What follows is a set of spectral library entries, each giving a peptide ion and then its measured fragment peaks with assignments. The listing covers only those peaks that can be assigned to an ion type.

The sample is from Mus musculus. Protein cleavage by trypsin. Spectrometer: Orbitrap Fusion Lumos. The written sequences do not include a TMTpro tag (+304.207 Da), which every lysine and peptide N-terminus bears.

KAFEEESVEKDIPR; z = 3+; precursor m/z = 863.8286
- mass 175.118, I 24, annotation y1
- mass 255.145, I 9, annotation y2-NH3
- mass 272.171, I 28, annotation y2
- mass 305.214, I 21, annotation intact tag
- mass 385.255, I 100, annotation y3
- mass 500.282, I 8, annotation y4
- mass 562.351, I 8, annotation int. EK
- mass 715.393, I 7, annotation b7^2
- mass 737.516, I 22, annotation b1
- mass 932.585, I 13, annotation y5
- mass 1061.625, I 8, annotation y6
- mass 1084.664, I 11, annotation b4
- mass 1213.703, I 8, annotation b5
- mass 1247.728, I 23, annotation y8
- mass 1342.748, I 14, annotation b6
- mass 1376.772, I 11, annotation y9
- mass 1505.810, I 15, annotation y10
- mass 1634.848, I 7, annotation y11
- mass 1781.925, I 7, annotation y12
- mass 1852.953, I 15, annotation y13
- mass 2205.221, I 32, annotation b11
How sure: 0.99